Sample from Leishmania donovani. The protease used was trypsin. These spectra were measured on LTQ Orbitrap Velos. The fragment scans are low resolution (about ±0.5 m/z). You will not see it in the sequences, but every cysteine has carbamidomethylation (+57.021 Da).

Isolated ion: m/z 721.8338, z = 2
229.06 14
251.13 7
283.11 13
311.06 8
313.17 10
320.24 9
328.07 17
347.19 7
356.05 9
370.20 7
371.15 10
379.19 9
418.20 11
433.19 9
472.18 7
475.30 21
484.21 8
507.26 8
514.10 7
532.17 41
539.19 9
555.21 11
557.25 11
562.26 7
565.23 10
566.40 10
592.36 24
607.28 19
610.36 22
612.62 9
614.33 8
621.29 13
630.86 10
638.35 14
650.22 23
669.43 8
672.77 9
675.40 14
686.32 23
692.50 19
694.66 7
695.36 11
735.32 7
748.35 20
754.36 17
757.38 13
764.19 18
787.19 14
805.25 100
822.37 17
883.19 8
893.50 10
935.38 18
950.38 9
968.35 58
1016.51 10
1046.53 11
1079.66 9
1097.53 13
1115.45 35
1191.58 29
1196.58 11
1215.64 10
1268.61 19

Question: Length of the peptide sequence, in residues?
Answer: Number of residues: 12.

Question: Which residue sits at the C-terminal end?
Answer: Arginine, written R.

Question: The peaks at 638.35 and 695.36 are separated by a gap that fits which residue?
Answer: A residue mass of 57.02, that of glycine (G), matches the observed gap of 57.01.

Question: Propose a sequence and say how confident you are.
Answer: {"DIVFYGSENNER": 0.99}

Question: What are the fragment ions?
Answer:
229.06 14 b2
251.13 7 ?
283.11 13 ?
311.06 8 ?
313.17 10 ?
320.24 9 ?
328.07 17 b3
347.19 7 ?
356.05 9 ?
370.20 7 ?
371.15 10 ?
379.19 9 ?
418.20 11 y3
433.19 9 ?
472.18 7 ?
475.30 21 b4
484.21 8 ?
507.26 8 ?
514.10 7 y4-18
532.17 41 y4
539.19 9 ?
555.21 11 ?
557.25 11 ?
562.26 7 ?
565.23 10 ?
566.40 10 ?
592.36 24 ?
607.28 19 ?
610.36 22 a5
612.62 9 ?
614.33 8 ?
621.29 13 ?
630.86 10 ?
638.35 14 b5
650.22 23 ?
669.43 8 ?
672.77 9 ?
675.40 14 ?
686.32 23 ?
692.50 19 ?
694.66 7 ?
695.36 11 b6
735.32 7 ?
748.35 20 y6
754.36 17 ?
757.38 13 ?
764.19 18 b7-18
787.19 14 ?
805.25 100 y7
822.37 17 ?
883.19 8 ?
893.50 10 b8-18
935.38 18 ?
950.38 9 y8-18
968.35 58 y8
1016.51 10 ?
1046.53 11 ?
1079.66 9 ?
1097.53 13 ?
1115.45 35 y9
1191.58 29 ?
1196.58 11 y10-18
1215.64 10 ?
1268.61 19 b11